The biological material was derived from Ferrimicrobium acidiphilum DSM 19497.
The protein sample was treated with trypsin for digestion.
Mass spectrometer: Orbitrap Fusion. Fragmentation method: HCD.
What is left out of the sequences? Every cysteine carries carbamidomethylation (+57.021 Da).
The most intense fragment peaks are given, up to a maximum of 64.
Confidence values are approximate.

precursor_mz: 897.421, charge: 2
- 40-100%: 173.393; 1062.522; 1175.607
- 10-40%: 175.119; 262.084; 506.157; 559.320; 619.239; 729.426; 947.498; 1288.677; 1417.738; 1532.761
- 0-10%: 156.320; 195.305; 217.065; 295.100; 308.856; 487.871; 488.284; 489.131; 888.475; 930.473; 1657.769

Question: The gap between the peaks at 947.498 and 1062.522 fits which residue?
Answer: Gap: 115.024 | Match: aspartate (D) | Residue mass: 115.027

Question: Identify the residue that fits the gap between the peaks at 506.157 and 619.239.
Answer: Spacing 113.082 -> leucine or isoleucine (L/I), residue mass 113.084.

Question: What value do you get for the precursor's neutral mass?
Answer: Computed: 1792.827 Da. Method: (m/z − 1.00728) × 2.

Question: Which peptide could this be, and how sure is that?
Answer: M(+15.99)NDEILDW(+31.99)GIAELAR
ID confidence: very likely

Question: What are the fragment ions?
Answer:
* 175.12 = y1
* 262.08 = b2
* 488.28 = y4
* 489.13 = b4-NH3
* 506.16 = b4
* 559.32 = y5
* 619.24 = b5
* 729.43 = y7
* 930.47 = y8-NH3
* 947.50 = y8
* 1062.52 = y9
* 1175.61 = y10
* 1288.68 = y11
* 1417.74 = y12
* 1532.76 = y13